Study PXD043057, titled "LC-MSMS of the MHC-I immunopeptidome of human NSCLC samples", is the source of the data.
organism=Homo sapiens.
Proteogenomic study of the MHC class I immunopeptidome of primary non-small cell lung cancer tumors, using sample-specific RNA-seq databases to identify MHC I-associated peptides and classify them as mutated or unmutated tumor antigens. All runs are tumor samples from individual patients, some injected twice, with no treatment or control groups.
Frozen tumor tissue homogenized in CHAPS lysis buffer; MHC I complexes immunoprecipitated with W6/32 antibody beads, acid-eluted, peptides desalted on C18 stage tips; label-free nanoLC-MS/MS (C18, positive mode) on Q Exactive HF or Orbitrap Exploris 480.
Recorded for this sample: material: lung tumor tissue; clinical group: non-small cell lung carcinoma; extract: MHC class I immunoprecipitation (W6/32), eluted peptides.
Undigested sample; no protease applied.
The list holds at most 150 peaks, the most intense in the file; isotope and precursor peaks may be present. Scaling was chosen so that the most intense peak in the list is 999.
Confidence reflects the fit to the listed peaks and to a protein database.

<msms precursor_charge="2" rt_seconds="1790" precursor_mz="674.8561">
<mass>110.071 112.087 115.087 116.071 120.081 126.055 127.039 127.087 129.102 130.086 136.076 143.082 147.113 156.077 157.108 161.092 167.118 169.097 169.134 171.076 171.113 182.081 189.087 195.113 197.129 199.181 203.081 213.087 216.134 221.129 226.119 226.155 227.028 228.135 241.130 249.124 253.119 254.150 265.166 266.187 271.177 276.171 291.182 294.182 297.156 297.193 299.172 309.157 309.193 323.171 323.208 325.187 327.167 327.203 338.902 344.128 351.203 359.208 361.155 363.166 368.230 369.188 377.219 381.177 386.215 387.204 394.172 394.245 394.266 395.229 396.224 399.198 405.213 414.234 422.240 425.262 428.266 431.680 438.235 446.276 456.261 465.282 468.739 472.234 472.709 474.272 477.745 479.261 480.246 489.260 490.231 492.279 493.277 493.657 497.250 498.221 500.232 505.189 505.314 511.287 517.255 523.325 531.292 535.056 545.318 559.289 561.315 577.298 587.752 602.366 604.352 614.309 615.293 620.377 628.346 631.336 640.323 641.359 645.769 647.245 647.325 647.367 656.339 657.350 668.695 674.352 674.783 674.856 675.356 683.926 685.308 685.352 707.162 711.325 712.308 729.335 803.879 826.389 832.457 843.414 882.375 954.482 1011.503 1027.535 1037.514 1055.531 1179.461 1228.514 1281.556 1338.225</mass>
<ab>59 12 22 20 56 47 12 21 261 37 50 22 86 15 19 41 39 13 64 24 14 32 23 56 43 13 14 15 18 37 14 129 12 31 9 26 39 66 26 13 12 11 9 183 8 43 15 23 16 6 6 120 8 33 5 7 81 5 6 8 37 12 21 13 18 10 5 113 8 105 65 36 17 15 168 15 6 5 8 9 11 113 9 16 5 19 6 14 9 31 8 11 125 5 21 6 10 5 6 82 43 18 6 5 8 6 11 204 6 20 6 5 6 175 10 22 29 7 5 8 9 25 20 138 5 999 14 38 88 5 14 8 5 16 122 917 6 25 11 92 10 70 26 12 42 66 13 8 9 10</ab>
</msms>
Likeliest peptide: RTQMPDPKTFK
Estimated probability: 0.99
Modifications: none | Elemental formula: C59H97N17O17S | Intensity explained: 38% | Protein match: Zinc finger protein 706 (ZNF706, Q9Y5V0) | Location: 45-55 | Precursor neutral mass: 1347.698 Da
Annotated peaks: 729.335 (b6), 129.102 (y1-H2O), 294.182 (y2), 620.377 (y5), 712.308 (b6-NH3), 395.229 (y3), 147.113 (y1), 954.482 (b8), 1055.531 (b9), 120.081 (imm. F), 517.255 (b4), 1037.514 (b9-H2O), 674.856 (parent++), 130.086 (y1-NH3), 327.203 (PKT internal), 489.260 (a4), 826.389 (b7), 377.219 (y3-H2O), 602.366 (y5-H2O), 474.272 (PKTF internal), 523.325 (y4), 386.215 (b3), 711.325 (b6-H2O), 309.193 (PKT-H2O internal), 369.188 (b3-NH3), 112.087 (imm. R-NH3), 1027.535 (a9), 832.457 (y7), 276.171 (y2-H2O), 500.232 (b4-NH3), 468.739 (b8-H2O++), 241.130 (b2-NH3), 438.235 (PDPK internal), 344.128 (MPD internal), 505.314 (y4-H2O), 477.745 (b8++), 361.155 (TQM internal), 614.309 (b5)